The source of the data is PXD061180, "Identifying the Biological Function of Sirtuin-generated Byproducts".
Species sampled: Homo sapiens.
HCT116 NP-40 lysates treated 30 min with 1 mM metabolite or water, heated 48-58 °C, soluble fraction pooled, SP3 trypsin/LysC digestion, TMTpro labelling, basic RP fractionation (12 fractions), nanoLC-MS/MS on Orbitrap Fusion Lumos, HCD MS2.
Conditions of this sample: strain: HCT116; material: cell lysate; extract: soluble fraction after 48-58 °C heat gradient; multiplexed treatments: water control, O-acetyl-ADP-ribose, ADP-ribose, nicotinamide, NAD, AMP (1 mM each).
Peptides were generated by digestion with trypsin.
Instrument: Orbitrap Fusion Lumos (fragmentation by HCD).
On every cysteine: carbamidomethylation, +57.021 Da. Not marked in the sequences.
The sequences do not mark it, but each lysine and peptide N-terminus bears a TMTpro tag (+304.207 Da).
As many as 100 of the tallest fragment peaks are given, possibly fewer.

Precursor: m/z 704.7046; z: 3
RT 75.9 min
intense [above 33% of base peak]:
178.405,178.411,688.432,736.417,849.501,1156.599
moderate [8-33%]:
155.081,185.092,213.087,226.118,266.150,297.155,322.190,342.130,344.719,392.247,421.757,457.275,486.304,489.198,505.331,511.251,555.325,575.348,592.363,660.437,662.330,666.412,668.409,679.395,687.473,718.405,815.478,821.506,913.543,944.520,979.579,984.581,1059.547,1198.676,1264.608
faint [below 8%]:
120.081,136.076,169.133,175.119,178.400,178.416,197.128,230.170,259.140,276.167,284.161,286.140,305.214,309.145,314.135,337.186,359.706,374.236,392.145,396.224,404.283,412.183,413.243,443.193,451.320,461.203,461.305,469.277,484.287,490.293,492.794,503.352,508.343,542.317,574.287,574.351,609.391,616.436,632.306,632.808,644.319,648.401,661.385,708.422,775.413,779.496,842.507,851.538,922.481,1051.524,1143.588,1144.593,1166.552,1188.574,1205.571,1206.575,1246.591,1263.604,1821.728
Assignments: y1 175.119; y2 276.167; y5 662.330; y6 775.413; y7 922.481; y8 1051.524; y9 1166.552; y10 1263.604; y10++ 632.306; y15+++ 574.287; b1 392.247; b2 505.331; b3 592.363; b4 679.395; b5 736.417; b6 849.501; y2-NH3 259.140; y4-H2O 484.287; y5-H2O 644.319; b3-H2O 574.351; b4-H2O 661.385; b5-H2O 718.405; a5 708.422; a6 821.506; int PDE 342.130; int DEF 392.145; int PDEF 489.198; immonium F 120.081; tag ion 305.214; y10++ iso1 632.808
Suggested sequence: SLSSGIPDEFICP(ox)ITR
Confidence in the match: leaning